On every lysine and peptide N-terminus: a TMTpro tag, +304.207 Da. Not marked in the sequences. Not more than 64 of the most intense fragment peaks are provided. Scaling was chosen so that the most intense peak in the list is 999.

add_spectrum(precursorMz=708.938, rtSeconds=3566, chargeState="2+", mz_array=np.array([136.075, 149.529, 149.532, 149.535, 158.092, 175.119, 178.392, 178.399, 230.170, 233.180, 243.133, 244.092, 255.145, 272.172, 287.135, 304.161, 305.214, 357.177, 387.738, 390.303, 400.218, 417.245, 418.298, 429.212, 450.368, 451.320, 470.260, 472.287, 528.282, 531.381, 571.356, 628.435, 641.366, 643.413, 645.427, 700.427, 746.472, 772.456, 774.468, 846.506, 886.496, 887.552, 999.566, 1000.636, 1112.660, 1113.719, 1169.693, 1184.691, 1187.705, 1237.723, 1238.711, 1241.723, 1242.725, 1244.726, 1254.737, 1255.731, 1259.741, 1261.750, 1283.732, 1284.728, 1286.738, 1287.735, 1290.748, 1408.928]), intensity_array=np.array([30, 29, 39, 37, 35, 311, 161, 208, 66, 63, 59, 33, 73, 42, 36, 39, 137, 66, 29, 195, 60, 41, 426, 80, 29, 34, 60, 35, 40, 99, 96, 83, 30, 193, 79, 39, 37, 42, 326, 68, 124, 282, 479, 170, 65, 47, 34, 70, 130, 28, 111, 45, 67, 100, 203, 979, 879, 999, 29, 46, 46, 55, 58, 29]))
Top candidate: LINELILER
Match probability: 99%
Chemical formula: C58[13C]7H114N14[15N]2O18 | Theoretical neutral mass: 1415.8673 Da | Backbone bonds with an ion: 8 of 8
Fragment annotation: 175.12 is y1+, 304.16 is y2+, 417.25 is y3+, 643.41 is y5+, 772.46 is y6+, 886.50 is y7+, 418.30 is b1+, 531.38 is b2+, 645.43 is b3+, 774.47 is b4+, 887.55 is b5+, 1000.64 is b6+, 1113.72 is b7+, 158.09 is y1-NH3+, 287.14 is y2-NH3+, 400.22 is y3-NH3+, 390.30 is a1+, 746.47 is a4+, 700.43 is precursor-NH3++, 357.18 is INE internal, 470.26 is INEL internal, 305.21 is cleaved tag

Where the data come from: Sample organism: Saccharomyces cerevisiae. Proteolytic enzyme: trypsin. Which fragmentation method? HCD.